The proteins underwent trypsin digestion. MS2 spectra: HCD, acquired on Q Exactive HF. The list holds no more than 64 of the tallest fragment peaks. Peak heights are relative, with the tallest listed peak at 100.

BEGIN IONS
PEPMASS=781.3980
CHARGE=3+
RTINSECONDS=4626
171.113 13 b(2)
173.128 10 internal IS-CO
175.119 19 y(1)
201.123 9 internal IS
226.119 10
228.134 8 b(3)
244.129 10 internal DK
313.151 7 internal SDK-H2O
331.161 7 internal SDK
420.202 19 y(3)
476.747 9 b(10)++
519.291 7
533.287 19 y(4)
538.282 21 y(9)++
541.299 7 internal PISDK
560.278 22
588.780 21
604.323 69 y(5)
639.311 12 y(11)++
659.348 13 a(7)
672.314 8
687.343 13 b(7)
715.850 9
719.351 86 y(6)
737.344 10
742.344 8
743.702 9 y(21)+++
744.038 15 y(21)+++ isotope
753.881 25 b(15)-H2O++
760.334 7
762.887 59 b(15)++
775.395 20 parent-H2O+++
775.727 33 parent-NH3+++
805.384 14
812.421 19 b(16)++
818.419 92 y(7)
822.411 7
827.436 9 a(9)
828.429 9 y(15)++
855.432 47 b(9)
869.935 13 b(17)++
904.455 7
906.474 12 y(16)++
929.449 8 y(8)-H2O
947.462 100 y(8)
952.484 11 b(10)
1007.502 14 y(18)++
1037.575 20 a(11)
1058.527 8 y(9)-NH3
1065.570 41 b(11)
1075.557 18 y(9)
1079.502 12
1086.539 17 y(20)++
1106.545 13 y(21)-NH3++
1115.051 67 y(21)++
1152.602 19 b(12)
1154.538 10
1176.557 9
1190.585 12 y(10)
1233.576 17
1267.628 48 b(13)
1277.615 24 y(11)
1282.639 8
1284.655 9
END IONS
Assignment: IGGTSDRPAPISDKEVDAIMNR - 99%
PTMs: none | Bond coverage: 18 of 21 | Neutral mass: 2341.172 Da | Specificity: one end was not made by the enzyme | Residues the ladder does not order: S5-D6, P8-A9, M20-N21